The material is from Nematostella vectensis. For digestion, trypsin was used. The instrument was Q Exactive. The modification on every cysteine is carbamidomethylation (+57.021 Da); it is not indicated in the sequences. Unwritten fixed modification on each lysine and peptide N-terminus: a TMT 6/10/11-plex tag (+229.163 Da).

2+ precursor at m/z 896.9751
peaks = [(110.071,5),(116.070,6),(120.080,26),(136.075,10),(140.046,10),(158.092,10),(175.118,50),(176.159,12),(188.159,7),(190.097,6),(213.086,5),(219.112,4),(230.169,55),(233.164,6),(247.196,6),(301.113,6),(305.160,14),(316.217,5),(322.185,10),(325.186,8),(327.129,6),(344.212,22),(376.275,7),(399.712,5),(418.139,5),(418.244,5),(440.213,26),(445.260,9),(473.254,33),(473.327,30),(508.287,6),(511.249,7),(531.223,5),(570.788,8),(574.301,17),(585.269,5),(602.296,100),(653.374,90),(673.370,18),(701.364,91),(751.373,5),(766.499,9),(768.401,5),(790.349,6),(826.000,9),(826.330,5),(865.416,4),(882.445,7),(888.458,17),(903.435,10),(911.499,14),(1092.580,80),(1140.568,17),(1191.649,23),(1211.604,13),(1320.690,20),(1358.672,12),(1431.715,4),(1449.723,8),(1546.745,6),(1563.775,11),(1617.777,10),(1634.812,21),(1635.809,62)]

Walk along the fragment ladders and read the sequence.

For the precursor at m/z 896.9751 in charge state 2+, the neutral mass is 1791.936 Da.

y ions, from the C-terminus, starting at water plus a proton (19.018):
y1 175.118: +156.100 = R
y2 322.185: +147.067 = F
y? 653.374: +331.189 = residues not identified by this step
y? 768.401: +115.027 = D
y? 882.445: +114.044 = N
y? 1092.580: +210.135 = a gap that could be L/I + P
y? 1191.649: +99.069 = V
y? 1320.690: +129.041 = E
y? 1449.723: +129.033 = E
Whole peptide (MH+) minus the last y ion: 343.22 = N with the terminal +229.16

Take a proton (1.007) as the start and read the b series from the N-terminus:
b1 344.212: +343.205 = N with the terminal +229.16
b2 473.254: +129.042 = E
b3 602.296: +129.042 = E
b4 701.364: +99.068 = V
b6 911.499: +210.135 = a gap that could be L/I + P
b8 1140.568: +229.069 = a gap that could be D + N
b9 1211.604: +71.036 = A
b10 1358.672: +147.068 = F
What remains between the final b ion and the whole peptide (MH+, less water)? 416.26 = residues not identified by this step

Across the two ladders, b 1358.672 to the complement of y 322.185: 113.09 = L/I

Partial sequence: NEEV[210.135 Da]NDAFLFR. Any L could be I.

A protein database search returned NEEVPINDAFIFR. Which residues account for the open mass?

210.135: PI, 210.137 by calculation
Calculated mass 1791.936 Da; observed 1791.936 Da.

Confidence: 0.99
Fragment annotation:
175.118: y1
322.185: y2
653.374: y5
768.401: y6
882.445: y7
1092.580: y9
1191.649: y10
1320.690: y11
1449.723: y12
344.212: b1
473.254: b2
602.296: b3
701.364: b4
911.499: b6
1140.568: b8
1211.604: b9
1358.672: b10
158.092: y1-NH3
305.160: y2-NH3
418.244: y3-NH3
751.373: y6-NH3
865.416: y7-NH3
1431.715: y12-H2O
585.269: b3-NH3
316.217: a1
445.260: a2
574.301: a3
673.370: a4
888.458: prec-NH3^2+
219.112: int(AF)
301.113: int(NDA)
325.186: int(PIN)
440.213: int(PIND)
511.249: int(PINDA)
120.080: imm(F)
230.169: tag ion